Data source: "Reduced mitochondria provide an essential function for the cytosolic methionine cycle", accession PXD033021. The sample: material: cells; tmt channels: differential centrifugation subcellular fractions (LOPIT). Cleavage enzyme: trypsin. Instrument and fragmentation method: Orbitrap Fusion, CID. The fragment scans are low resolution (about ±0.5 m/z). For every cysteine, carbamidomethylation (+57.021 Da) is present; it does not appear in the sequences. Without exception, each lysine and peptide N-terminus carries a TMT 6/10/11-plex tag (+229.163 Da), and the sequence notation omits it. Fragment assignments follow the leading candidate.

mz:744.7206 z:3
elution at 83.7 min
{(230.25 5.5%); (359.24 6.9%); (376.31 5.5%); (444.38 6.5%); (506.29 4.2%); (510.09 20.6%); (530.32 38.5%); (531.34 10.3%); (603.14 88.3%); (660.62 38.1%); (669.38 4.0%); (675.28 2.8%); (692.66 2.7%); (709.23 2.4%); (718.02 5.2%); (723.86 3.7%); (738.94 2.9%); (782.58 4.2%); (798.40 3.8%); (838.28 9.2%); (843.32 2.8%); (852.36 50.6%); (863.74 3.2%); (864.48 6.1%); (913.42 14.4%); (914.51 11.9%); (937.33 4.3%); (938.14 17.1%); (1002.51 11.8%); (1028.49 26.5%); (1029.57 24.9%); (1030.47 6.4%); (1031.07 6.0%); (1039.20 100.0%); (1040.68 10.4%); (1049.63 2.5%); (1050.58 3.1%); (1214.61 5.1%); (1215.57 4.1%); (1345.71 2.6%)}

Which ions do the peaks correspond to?
- y1, 376.31
- y3, 530.32
- y4++, 444.38
- y5++, 510.09
- y7++, 603.14
- y8++, 660.62
- y9++, 718.02
- y10++, 782.58
- b1, 359.24
- b2, 506.29
- b3, 669.38
- b4, 798.40
- b5, 913.42
- b6, 1028.49
- b8, 1214.61
- b9, 1345.71
- b10++, 852.36
- prec-H2O+++, 738.94
- y3 M+1, 531.34
- b8 M+1, 1215.57

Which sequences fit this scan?
EFYEDDGEMKPGK
Certainty: 0.99

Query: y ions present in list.
y1, y3, y4, y5, y7, y8, y9 and y10.

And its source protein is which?
Transcriptional Coactivator p15 (PC4) (PAPYR_9737, A0ABQ8UD90), residues 84 to 96.